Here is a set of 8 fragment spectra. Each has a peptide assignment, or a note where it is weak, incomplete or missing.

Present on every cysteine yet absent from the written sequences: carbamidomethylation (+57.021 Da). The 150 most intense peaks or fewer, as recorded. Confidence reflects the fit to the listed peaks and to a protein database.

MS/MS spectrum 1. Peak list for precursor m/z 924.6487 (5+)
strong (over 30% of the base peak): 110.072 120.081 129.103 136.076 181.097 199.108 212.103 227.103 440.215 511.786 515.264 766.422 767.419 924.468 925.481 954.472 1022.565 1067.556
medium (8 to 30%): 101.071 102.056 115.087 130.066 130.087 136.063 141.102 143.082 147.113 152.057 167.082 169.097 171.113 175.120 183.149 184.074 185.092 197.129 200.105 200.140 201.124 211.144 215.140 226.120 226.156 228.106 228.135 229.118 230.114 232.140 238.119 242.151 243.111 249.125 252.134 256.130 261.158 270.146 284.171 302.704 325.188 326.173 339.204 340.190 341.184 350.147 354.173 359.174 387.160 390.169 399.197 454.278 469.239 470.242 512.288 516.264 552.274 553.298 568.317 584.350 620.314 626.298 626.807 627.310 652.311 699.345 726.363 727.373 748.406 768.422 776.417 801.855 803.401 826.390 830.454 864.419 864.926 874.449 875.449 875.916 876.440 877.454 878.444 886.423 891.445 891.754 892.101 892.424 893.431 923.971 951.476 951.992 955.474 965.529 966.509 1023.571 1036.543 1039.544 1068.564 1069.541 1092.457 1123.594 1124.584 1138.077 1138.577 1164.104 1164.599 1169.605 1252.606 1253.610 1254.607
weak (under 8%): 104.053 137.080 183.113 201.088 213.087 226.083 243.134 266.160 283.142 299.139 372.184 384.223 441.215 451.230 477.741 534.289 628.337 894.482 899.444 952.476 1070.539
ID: unassigned

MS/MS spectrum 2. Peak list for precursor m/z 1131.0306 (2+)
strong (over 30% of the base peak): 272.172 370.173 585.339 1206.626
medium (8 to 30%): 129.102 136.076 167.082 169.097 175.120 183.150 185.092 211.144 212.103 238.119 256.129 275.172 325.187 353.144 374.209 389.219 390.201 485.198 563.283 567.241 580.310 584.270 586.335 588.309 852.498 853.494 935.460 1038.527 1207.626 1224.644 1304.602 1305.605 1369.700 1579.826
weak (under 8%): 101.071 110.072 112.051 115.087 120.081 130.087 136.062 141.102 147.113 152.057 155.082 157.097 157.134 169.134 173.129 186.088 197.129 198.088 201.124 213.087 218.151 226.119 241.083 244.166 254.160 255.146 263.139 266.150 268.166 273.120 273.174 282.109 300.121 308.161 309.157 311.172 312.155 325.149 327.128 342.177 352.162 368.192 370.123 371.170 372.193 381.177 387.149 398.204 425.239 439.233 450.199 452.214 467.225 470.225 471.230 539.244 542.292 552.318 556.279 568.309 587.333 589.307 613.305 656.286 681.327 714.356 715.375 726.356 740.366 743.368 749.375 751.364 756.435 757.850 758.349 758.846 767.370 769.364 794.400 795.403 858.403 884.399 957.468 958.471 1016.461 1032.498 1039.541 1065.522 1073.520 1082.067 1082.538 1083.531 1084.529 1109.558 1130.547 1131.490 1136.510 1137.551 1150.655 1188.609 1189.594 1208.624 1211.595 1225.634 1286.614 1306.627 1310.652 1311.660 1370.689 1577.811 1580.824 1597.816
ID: VDPSANPLYPAPLNTGGSGT(+79.97)PR (confidence 75%); or VDPSANPLYPAPLNTGGS(+79.97)GTPR (confidence 20%)
The site of the modification is ambiguous.
Fragment annotation for the first candidate:
m/z 175.120: y1 +R
m/z 272.172: y2 +P
m/z 1136.510: y11
m/z 1304.602: y13 +PA
m/z 312.155: b3 +VDP
m/z 470.225: b5 +SA
m/z 584.270: b6 +N
m/z 681.327: b7 +P
m/z 794.400: b8 +L
m/z 957.468: b9 +Y
m/z 254.160: y2-H2O
m/z 255.146: y2-NH3
m/z 556.279: y6-H3PO4
m/z 613.305: y7-H3PO4
m/z 714.356: y8-H3PO4
m/z 1038.527: y11-H3PO4
m/z 1206.626: y13-H3PO4
m/z 1369.700: y14-H3PO4
m/z 1579.826: y16-H3PO4
m/z 381.177: b4-H2O
m/z 452.214: b5-H2O
m/z 567.241: b6-NH3
m/z 238.119: int. PSA-H2O
m/z 256.129: int. PSA
m/z 266.150: int. PAP
m/z 273.120: int. SAN
m/z 282.109: int. DPS-H2O
m/z 300.121: int. DPS
m/z 325.187: int. NPL
m/z 370.173: int. PSAN
m/z 374.209: int. PLY
m/z 467.225: int. PSANP
m/z 542.292: int. PLYPA
m/z 580.310: int. PSANPL
m/z 136.076: imm. Y
m/z 273.174: y2 iso1
m/z 371.170: int. PSAN iso1
m/z 471.230: b5 iso1
m/z 795.403: b8 iso1
m/z 958.471: b9 iso1
m/z 1039.541: y11-H3PO4 iso1
m/z 1207.626: y13-H3PO4 iso1
m/z 1208.624: y13-H3PO4 iso2
m/z 1305.605: y13 iso1
m/z 1306.627: y13 iso2
m/z 1370.689: y14-H3PO4 iso1
m/z 1580.824: y16-H3PO4 iso1

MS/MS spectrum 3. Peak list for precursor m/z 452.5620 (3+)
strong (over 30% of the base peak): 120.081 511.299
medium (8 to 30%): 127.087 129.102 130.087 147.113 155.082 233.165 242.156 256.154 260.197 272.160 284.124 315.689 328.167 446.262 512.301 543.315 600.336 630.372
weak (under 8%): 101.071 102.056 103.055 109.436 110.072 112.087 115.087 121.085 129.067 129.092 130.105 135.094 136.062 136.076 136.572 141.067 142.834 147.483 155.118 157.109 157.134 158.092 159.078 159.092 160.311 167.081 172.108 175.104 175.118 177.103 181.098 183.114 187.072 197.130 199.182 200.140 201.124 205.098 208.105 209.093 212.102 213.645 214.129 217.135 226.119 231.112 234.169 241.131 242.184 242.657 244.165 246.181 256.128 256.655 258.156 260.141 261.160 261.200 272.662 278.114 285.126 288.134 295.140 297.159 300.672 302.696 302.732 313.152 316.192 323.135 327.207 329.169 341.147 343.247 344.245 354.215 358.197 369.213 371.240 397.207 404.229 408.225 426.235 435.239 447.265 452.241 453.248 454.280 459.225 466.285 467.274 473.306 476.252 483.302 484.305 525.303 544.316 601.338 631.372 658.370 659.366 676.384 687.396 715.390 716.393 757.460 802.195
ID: RTLT(+79.97)GFGPGEIK (confidence 99%)
Share of listed intensity explained: 67% | Backbone bonds with an ion: 7 of 11
Fragment annotation:
m/z 147.113: y1 +K
m/z 260.197: y2 +I
m/z 446.262: y4 +GE
m/z 543.315: y5 +P
m/z 272.160: y5²⁺
m/z 600.336: y6 +G
m/z 300.672: y6²⁺
m/z 258.156: b2 +RT
m/z 371.240: b3 +L
m/z 129.102: y1-H2O
m/z 130.087: y1-NH3
m/z 242.184: y2-H2O
m/z 525.303: y5-H2O
m/z 241.131: b2-NH3
m/z 354.215: b3-NH3
m/z 454.280: b4-H3PO4
m/z 511.299: b5-H3PO4
m/z 256.154: b5-H3PO4²⁺
m/z 658.370: b6-H3PO4
m/z 715.390: b7-H3PO4
m/z 358.197: b7-H3PO4²⁺
m/z 435.239: b9-H3PO4²⁺
m/z 343.247: a3
m/z 127.087: int. GP-CO
m/z 155.082: int. GP
m/z 159.078: int. GE-CO
m/z 177.103: int. GF-CO
m/z 187.072: int. GE
m/z 205.098: int. GF
m/z 212.102: int. GPG
m/z 284.124: int. PGE
m/z 341.147: int. GPGE
m/z 397.207: int. PGEI
m/z 102.056: imm. E
m/z 112.087: imm. R-NH3
m/z 120.081: imm. F
m/z 121.085: imm. F iso1
m/z 130.105: y1-H2O iso1
m/z 256.655: b5-H3PO4²⁺ iso1
m/z 261.200: y2 iso1
m/z 272.662: y5²⁺ iso1
m/z 285.126: int. PGE iso1
m/z 344.245: a3 iso1
m/z 447.265: y4 iso1
m/z 512.301: b5-H3PO4 iso1
m/z 544.316: y5 iso1
m/z 601.338: y6 iso1
m/z 659.366: b6-H3PO4 iso1
m/z 716.393: b7-H3PO4 iso1

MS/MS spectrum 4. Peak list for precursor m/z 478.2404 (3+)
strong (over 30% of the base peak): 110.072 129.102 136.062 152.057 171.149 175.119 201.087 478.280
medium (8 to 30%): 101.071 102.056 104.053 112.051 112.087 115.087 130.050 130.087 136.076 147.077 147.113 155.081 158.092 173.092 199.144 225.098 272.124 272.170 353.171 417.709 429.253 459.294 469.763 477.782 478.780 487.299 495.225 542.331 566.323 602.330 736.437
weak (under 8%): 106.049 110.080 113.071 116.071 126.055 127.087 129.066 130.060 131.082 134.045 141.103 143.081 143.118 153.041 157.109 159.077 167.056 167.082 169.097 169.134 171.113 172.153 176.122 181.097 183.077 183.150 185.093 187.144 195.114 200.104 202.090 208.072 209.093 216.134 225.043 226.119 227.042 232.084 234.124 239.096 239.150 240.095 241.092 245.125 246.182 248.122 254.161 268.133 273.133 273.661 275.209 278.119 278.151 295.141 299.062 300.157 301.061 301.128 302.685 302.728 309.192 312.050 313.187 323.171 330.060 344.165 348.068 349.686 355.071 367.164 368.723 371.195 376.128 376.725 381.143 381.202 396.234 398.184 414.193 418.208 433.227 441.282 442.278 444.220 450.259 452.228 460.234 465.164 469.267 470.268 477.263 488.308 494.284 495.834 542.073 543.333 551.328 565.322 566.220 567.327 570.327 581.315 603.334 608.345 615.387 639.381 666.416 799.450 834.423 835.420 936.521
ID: VVAEAEPPT(+79.97)PSKK (confidence 98%)
Share of listed intensity explained: 19% | Backbone bonds with an ion: 5 of 12
Fragment annotation:
m/z 147.113: y1 +K
m/z 275.209: y2 +K
m/z 459.294: y4 +PS
m/z 834.423: y7 +PPT(+79.97)
m/z 417.709: y7²⁺
m/z 199.144: b2 +VV
m/z 129.102: y1-H2O
m/z 130.087: y1-NH3
m/z 441.282: y4-H2O
m/z 542.331: y5-H3PO4
m/z 639.381: y6-H3PO4
m/z 736.437: y7-H3PO4
m/z 368.723: y7-H3PO4²⁺
m/z 936.521: y9-H3PO4
m/z 171.149: a2
m/z 102.056: imm. E
m/z 172.153: a2 iso1
m/z 418.208: y7²⁺ iso1
m/z 543.333: y5-H3PO4 iso1
m/z 835.420: y7 iso1

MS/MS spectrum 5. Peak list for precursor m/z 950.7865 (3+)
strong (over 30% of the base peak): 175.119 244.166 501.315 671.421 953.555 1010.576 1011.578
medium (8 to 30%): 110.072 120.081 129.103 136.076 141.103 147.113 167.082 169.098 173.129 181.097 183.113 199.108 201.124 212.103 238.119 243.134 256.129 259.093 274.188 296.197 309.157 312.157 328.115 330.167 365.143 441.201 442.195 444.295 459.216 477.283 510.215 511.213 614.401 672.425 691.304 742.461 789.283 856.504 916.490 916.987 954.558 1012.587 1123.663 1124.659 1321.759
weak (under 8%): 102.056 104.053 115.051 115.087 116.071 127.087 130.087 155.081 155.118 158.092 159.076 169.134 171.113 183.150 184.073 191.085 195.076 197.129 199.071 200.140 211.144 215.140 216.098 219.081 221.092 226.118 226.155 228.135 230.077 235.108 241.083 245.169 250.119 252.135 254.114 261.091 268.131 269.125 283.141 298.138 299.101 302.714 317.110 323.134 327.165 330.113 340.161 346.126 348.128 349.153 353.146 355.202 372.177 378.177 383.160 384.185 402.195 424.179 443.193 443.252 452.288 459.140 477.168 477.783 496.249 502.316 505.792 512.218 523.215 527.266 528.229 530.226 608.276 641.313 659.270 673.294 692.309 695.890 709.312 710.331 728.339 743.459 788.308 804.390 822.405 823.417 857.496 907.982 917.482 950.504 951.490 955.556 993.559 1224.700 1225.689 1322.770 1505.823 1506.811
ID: none found

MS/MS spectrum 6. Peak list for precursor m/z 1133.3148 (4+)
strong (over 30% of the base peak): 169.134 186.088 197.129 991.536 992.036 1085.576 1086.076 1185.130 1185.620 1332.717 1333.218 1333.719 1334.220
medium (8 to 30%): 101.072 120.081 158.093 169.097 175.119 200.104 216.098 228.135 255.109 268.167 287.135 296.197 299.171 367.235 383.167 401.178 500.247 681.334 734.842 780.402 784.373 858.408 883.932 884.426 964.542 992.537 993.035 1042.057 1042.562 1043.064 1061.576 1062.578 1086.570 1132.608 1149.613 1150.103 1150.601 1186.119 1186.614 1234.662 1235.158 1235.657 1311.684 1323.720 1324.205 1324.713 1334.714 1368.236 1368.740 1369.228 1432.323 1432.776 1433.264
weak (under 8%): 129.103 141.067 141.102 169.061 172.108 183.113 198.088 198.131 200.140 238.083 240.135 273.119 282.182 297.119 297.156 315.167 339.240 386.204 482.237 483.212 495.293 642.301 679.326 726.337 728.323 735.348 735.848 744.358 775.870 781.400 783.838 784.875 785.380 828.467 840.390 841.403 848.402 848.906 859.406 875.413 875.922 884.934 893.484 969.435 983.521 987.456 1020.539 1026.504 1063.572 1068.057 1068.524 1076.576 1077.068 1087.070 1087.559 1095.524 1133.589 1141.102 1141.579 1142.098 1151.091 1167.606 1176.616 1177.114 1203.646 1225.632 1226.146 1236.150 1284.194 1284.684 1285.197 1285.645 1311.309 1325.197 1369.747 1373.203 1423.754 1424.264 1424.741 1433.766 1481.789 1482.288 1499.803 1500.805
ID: not identified

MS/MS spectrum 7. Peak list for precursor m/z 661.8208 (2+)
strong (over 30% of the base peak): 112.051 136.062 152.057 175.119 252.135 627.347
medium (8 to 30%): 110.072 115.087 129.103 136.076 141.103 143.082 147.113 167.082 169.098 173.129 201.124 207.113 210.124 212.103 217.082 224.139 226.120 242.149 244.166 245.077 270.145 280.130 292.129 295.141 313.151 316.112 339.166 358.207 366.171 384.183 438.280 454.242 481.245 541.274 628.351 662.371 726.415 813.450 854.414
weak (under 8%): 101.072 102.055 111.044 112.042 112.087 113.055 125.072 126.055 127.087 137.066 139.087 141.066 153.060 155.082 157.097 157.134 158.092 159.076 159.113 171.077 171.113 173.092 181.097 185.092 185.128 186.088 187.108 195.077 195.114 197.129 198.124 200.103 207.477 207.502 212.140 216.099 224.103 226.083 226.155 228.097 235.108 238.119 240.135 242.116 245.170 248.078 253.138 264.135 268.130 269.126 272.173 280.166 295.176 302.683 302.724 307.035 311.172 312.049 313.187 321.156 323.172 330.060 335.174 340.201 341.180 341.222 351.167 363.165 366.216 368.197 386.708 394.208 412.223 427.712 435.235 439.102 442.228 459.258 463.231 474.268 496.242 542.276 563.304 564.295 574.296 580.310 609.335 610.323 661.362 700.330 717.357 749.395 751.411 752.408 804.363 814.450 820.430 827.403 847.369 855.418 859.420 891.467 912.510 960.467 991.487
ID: AAS(+79.97)TVSVPATNPK (confidence 75%); or AAST(+79.97)VSVPATNPK (confidence 25%)
The site of the modification is ambiguous.
Fragment annotation for the first candidate:
m/z 147.113: y1 +K
m/z 244.166: y2 +P
m/z 358.207: y3 +N
m/z 459.258: y4 +T
m/z 627.347: y6 +PA
m/z 726.415: y7 +V
m/z 813.450: y8 +S
m/z 912.510: y9 +V
m/z 143.082: b2 +AA
m/z 129.103: y1-H2O
m/z 226.155: y2-H2O
m/z 340.201: y3-H2O
m/z 341.180: y3-NH3
m/z 442.228: y4-NH3
m/z 609.335: y6-H2O
m/z 610.323: y6-NH3
m/z 125.072: b2-H2O
m/z 212.103: b3-H3PO4
m/z 313.151: b4-H3PO4
m/z 412.223: b5-H3PO4
m/z 115.087: a2
m/z 245.170: y2 iso1
m/z 628.351: y6 iso1
m/z 814.450: y8 iso1

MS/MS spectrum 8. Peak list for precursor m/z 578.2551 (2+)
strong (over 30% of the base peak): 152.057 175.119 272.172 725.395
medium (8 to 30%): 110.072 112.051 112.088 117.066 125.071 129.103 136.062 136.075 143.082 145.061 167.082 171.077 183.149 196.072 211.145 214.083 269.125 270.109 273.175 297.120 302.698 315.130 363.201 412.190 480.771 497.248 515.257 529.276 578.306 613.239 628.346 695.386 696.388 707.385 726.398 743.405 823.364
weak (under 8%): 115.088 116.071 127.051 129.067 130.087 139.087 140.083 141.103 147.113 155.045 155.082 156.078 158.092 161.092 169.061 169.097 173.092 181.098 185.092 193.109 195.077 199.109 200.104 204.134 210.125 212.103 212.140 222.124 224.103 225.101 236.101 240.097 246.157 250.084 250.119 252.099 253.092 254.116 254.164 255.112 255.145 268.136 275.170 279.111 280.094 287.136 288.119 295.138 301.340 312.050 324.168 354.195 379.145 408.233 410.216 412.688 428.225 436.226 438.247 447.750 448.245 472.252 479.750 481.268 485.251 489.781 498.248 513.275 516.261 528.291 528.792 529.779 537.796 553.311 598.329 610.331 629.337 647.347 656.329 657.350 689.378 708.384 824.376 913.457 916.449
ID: GSSTPLSSS(+79.97)PR (confidence 90%); or GSSTPLSS(+79.97)SPR (confidence 5%)
The site of the modification is ambiguous.
Share of listed intensity explained: 38% | Backbone bonds with an ion: 5 of 10
Fragment annotation for the first candidate:
m/z 175.119: y1 +R
m/z 272.172: y2 +P
m/z 613.239: y5 +SSS(+79.97)
m/z 823.364: y7 +PL
m/z 412.190: y7²⁺
m/z 145.061: b2 +GS
m/z 158.092: y1-NH3
m/z 254.164: y2-H2O
m/z 255.145: y2-NH3
m/z 428.225: y4-H3PO4
m/z 515.257: y5-H3PO4
m/z 628.346: y6-H3PO4
m/z 725.395: y7-H3PO4
m/z 363.201: y7-H3PO4²⁺
m/z 127.051: b2-H2O
m/z 214.083: b3-H2O
m/z 315.130: b4-H2O
m/z 117.066: a2
m/z 112.088: imm. R-NH3
m/z 273.175: y2 iso1
m/z 412.688: y7²⁺ iso1
m/z 516.261: y5-H3PO4 iso1
m/z 726.398: y7-H3PO4 iso1
m/z 824.376: y7 iso1

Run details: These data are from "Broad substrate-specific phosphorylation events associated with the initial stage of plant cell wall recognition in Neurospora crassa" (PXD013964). Derived from Neurospora crassa. MS instrument: Q Exactive.